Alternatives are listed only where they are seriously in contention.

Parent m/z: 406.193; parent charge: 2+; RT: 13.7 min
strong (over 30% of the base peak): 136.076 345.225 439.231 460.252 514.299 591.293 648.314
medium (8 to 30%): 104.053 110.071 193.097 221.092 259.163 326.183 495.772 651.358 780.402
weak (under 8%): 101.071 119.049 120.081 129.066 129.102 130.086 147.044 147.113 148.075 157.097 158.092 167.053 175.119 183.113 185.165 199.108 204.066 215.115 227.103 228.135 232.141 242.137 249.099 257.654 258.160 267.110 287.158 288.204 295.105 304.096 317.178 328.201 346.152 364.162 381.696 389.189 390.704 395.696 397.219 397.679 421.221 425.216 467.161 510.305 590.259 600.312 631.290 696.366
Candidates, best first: {"YGMDIGR": 0.99}
PTMs: none | Elemental formula: C34H54N10O11S | Bond coverage: 6 of 6 | Peptide ends: one end was not made by the enzyme | Order not fixed by the main ion series: none
Ion assignments: y1 +R at 175.119, y2 +G at 232.141, y3 +I at 345.225, y4 +D at 460.252, y5 +M at 591.293, y6 +G at 648.314, b2 +YG at 221.092, b4 +MD at 467.161, y1-NH3 at 158.092, y2-NH3 at 215.115, y3-NH3 at 328.201, y6-NH3 at 631.290, a2 at 193.097, parent-NH3^2 at 397.679, int(GMD) at 304.096, immonium M at 104.053, immonium Y at 136.076

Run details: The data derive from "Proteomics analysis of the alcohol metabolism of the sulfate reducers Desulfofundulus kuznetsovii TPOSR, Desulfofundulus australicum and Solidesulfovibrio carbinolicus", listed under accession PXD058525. Cleaved with trypsin. Which instrument and fragmentation? Orbitrap Exploris 480 and HCD.